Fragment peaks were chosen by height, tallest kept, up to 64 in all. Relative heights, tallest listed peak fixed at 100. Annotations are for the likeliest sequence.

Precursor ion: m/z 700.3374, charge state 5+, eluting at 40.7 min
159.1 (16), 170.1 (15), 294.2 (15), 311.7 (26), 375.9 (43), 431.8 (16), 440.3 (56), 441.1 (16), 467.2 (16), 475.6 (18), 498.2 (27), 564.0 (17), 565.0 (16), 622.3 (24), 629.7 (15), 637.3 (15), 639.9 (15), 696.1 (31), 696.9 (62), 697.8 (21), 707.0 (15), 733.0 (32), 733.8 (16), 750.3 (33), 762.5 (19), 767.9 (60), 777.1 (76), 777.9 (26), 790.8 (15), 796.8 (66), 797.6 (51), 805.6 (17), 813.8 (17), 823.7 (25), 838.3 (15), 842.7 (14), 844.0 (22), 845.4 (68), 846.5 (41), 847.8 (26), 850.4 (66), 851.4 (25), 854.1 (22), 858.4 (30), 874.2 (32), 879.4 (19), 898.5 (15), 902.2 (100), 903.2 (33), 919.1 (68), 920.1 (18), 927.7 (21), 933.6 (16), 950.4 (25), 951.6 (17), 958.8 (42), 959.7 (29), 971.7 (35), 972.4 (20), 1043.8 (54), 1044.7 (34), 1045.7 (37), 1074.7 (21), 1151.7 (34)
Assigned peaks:
- 777.1: y14++
- 845.4: y15++
- 902.2: y16++
- 958.8: y17++
- 1043.8: y19++
- 696.1: y19+++
- 767.9: y21+++
- 796.8: y22+++
- 850.4: y23+++
- 874.2: y24+++
- 294.2: b2+
- 622.3: b5+
- 311.7: b5++
- 750.3: b6+
- 375.9: b6++
- 879.4: b7+
- 440.3: b7++
- 950.4: b8+
- 707.0: b12++
- 1045.7: b19++
- 696.9: prec-H2O^5
- 951.6: b8+ isotope
ID: RHQEAQEAC(+57.02)SSQGLILHGSGMLLPC(+57.02)GSDRFR 99%
Modifications: carbamidomethylation on C9 and carbamidomethylation on C25; Elemental formula: C144H233N49O47S3; Theoretical neutral mass: 3496.6511 Da; Explained intensity: 50%; Species: Homo sapiens; Residues whose order the peaks leave open: R1-H2, Q3-A5, S11-Q12, G13-L14, G18-S19, G20-R31

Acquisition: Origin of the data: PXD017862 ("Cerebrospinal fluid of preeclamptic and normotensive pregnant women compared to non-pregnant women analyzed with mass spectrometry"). Sample from Homo sapiens. Recorded for this sample: material: cerebrospinal fluid. Protein cleavage by trypsin. Measured on Orbitrap Fusion Lumos (HCD). Low-resolution MS/MS; allow 0.5 m/z on fragment masses.